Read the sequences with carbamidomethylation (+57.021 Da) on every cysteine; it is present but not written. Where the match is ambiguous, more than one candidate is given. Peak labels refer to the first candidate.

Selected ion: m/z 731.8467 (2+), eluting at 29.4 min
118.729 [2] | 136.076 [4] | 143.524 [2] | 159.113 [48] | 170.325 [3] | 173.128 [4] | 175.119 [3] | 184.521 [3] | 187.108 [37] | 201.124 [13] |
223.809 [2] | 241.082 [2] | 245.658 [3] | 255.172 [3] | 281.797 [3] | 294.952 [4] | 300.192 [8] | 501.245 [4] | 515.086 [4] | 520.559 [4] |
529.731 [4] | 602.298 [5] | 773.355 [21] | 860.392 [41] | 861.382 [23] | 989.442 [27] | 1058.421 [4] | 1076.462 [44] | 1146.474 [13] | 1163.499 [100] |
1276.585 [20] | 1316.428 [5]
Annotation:
m/z 175.12: y1+
m/z 501.25: y3+
m/z 602.30: y4+
m/z 773.36: y6+
m/z 860.39: y7+
m/z 989.44: y8+
m/z 1076.46: y9+
m/z 1163.50: y10+
m/z 1276.59: y11+
m/z 187.11: b2+
m/z 300.19: b3+
m/z 529.73: y9-H2O++
m/z 1146.47: y10-NH3+
m/z 159.11: a2+
m/z 173.13: internal IS-CO
m/z 201.12: internal IS
m/z 136.08: Y immonium
Peptide call: SVISSESGNTYYR
Confidence in the match: near certain, 99%
Monoisotopic mass: 1461.6736 Da; Precursor error: +3.6 ppm; Explained intensity: 85%; Bonds covered: 9 of 12; Protein: GTP-binding protein GEM (GEM, P55040); Precursor neutral mass: 1461.679 Da; Stretches of unproven order: S1-V2, G8-N9

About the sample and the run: Species of origin: Homo sapiens. The fragments were produced by HCD.